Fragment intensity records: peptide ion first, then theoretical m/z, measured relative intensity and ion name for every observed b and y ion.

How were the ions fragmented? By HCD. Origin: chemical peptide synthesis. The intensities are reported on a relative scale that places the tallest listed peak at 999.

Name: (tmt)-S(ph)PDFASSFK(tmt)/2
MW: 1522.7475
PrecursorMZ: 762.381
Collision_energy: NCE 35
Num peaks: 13
376.276 549 y1
397.169 999 b1
523.344 290 y2
564.300 10 y8(2+)
609.248 300 b3
610.376 280 y3
697.408 470 y4
756.317 70 b4
768.445 310 y5
827.354 40 b5
915.514 500 y6
1030.541 70 y7
1127.593 669 y8

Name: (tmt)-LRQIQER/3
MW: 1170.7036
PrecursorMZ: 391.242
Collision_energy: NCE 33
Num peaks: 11
175.119 999 y1
250.181 400 b2(2+)
304.162 300 y2
314.211 120 b3(2+)
343.254 250 b1
370.753 190 b4(2+)
432.220 879 y3
434.782 410 b5(2+)
499.303 480 b6(2+)
545.304 350 y4
673.363 230 y5

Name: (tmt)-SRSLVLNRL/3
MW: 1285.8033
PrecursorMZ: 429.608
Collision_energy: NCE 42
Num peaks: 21
132.102 60 y1
237.155 529 b2(2+)
280.671 230 b3(2+)
288.203 90 y2
317.202 160 b1
337.213 290 b4(2+)
364.245 10 y6(2+)
386.748 490 b5(2+)
402.246 999 y3
443.290 190 b6(2+)
485.811 30 y8(2+)
500.311 300 b7(2+)
515.330 769 y4
560.335 10 b3
614.398 350 y5
673.419 40 b4
727.482 80 y6
772.488 60 b5
814.515 70 y7
885.572 10 b6
999.615 10 b7

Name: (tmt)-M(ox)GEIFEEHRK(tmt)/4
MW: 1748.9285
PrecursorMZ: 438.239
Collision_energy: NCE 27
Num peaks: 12
335.222 70 y3(2+)
358.868 130 y6(3+)
376.276 10 y1
377.206 50 b1
396.563 40 y7(3+)
399.743 90 y4(2+)
434.227 140 b2
464.264 370 y5(2+)
537.798 999 y6(2+)
563.270 290 b3
594.340 270 y7(2+)
676.354 80 b4

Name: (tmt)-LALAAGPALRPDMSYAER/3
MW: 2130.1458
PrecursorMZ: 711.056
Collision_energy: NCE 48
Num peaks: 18
175.119 999 y1
304.162 70 y2
343.254 629 b1
375.199 80 y3
414.291 789 b2
527.375 559 b3
538.262 80 y4
582.377 30 b10(2+)
598.413 599 b4
625.294 70 y5
669.450 230 b5
688.417 100 b12(2+)
726.471 490 b6
756.334 430 y6
871.361 60 y7
894.561 60 b8
894.957 20 y17(2+)
968.414 240 y8

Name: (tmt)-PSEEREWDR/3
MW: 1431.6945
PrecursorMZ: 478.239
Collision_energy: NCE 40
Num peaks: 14
175.119 999 y1
290.146 110 y2
381.188 140 y5(2+)
414.255 190 b2
414.724 90 b5(2+)
445.709 410 y6(2+)
476.225 240 y3
479.246 100 b6(2+)
543.298 350 b3
553.747 50 y8(2+)
572.285 60 b7(2+)
605.268 210 y4
629.799 370 b8(2+)
672.340 70 b4

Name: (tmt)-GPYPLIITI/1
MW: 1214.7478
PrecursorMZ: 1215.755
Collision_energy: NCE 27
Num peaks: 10
287.192 60 b1
384.244 10 b2
547.308 569 b3
644.361 40 b4
669.455 80 y6
757.445 519 b5
870.529 999 b6
929.571 80 y8
983.613 919 b7
1084.660 330 b8

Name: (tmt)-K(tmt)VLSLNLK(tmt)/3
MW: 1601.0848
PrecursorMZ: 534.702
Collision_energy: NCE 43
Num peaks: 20
294.218 669 b1(2+)
343.752 819 b2(2+)
376.276 859 y1
400.294 899 b3(2+)
443.810 999 b4(2+)
489.360 470 y2
500.352 370 b5(2+)
557.373 749 b6(2+)
587.428 240 b1
603.403 549 y3
613.915 100 b7(2+)
686.497 130 b2
716.487 220 y4
799.581 90 b3
803.519 330 y5
886.613 130 b4
916.603 160 y6
999.697 40 b5
1015.671 100 y7
1113.740 120 b6